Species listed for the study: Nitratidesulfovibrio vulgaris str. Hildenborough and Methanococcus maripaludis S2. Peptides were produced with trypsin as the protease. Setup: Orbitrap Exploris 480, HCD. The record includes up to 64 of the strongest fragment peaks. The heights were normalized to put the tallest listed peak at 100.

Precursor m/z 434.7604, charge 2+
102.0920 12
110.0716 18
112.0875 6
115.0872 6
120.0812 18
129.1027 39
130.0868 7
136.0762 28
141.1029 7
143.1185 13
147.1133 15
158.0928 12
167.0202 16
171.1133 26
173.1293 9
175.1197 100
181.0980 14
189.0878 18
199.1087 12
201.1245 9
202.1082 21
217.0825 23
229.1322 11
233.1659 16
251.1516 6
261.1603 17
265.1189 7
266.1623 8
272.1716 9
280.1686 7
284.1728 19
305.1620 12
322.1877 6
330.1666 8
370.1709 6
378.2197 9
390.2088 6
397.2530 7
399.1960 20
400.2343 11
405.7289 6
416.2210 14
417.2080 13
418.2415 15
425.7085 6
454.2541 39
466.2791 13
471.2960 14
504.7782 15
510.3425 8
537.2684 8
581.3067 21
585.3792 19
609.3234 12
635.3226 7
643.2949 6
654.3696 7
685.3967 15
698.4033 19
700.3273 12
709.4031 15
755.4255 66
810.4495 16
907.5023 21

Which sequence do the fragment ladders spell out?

In neutral form, the 2+ precursor at m/z 434.7604 has a mass of 867.506 Da.

Stepping through the y ions from the C-terminus, beginning from water plus a proton (19.018):
y1 147.1133: +128.0955 = K
y2 284.1728: +137.0595 = H
y3 397.2530: +113.0802 = L/I
y4 510.3425: +113.0895 = L/I
y6 698.4033: +188.0608 = a gap that may be G + M, or S + T (this step gives no order)
y7 755.4255: +57.0222 = G
From the last y ion up to MH+: 113.09 = L/I

Putting the steps together: LG(188.0608 Da)LLHK. This is not a full sequence. Leu and Ile weigh the same, so both are written L.

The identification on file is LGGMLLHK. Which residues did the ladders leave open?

Gap 188.0608 -> GM (188.062)
Its calculated mass is 867.500 Da, and the precursor gives 867.506.

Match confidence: secure, 99%
Explained peaks:
imm(H): 110.0716
y1-H2O: 129.1027
y1-NH3: 130.0868
a2: 143.1185
y1: 147.1133
b2: 171.1133
y2-H2O: 266.1623
y2: 284.1728
y7++: 378.2197
y3: 397.2530
b5-H2O: 454.2541
y4: 510.3425
y6: 698.4033
y7: 755.4255
Probable co-eluting peptide: SEIPTVVTPTKDYKR [z=4] - y1 175.1197, b2 217.0825, b3 330.1666, y3 466.2791, y4 581.3067, y5 709.4031, y6 810.4495, y7 907.5023